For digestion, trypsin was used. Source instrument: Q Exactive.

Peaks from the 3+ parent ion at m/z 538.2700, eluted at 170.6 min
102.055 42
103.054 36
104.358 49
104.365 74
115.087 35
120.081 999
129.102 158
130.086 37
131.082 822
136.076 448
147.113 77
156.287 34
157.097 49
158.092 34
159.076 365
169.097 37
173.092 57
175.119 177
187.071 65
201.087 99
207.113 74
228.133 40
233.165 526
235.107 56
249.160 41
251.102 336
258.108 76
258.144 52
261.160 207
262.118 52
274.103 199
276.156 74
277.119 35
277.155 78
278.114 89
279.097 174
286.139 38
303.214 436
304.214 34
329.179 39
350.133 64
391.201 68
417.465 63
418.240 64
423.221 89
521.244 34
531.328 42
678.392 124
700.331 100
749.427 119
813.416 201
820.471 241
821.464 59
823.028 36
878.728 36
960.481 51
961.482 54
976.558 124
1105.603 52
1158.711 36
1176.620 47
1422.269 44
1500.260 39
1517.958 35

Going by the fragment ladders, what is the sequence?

The precursor, m/z 538.2700 with charge state 3+, has neutral mass 1611.788 Da.

From a start of water plus a proton (19.018), the y ions read from the C-terminal end:
y1 175.119: +156.101 = R
y2 303.214: +128.095 = K
y3 418.240: +115.026 = D
y4 531.328: +113.088 = L/I
y5 678.392: +147.064 = F
y6 749.427: +71.035 = A
y7 820.471: +71.044 = A
y ion 976.558: +156.087 = a gap that fits R, or G + V (order open)
y ion 1105.603: +129.045 = E
From the end of the y ladder to the whole peptide (MH+): 507.19 = residues left unassigned

For the b series, read from the N-terminus and start from a proton (1.007):
b2 159.076: +158.069 = a gap that fits A + S, or G + T (order open)
b3 274.103: +115.027 = D

The complement of y 1105.603 lies 234.10 from b 274.103: a gap that fits A + Y, or F + S, or H + P (order open)

Combined: {158.069}D{234.10}E{156.087}AAFLDKR. These steps give only the mass of each gap. Mass does not tell L from I, so L stands for either.

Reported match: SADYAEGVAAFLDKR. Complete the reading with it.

- SA: calculated 158.069, observed 158.069
- YA: calculated 234.100, observed 234.10
- GV: calculated 156.090, observed 156.087
The peptide's calculated mass is 1611.789 Da.

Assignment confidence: 0.99
Peak identities: immonium E (102.055), immonium F (120.081), int GV-CO (129.102), a2 (131.082), immonium Y (136.076), int GV (157.097), y1-NH3 (158.092), b2 (159.076), int AE-CO (173.092), y1 (175.119), int AD (187.071), int AE (201.087), int YA-CO (207.113), int GVA (228.133), int YA (235.107), int DY-CO (251.102), int AEG (258.108), b3 (274.103), int DY (279.097), int EGV (286.139), y2 (303.214), int ADY (350.133), y3 (418.240), y4 (531.328), y5 (678.392), y6 (749.427), y7 (820.471), y9 (976.558), y10 (1105.603), y11 (1176.620)
Probably mixed in: LFLYNFEK, charge 2, m/z 537.29; its peaks: y1 (147.113), b2 (261.160), y2 (276.156), y3 (423.221), y5 (700.331), y6 (813.416), y7 (960.481)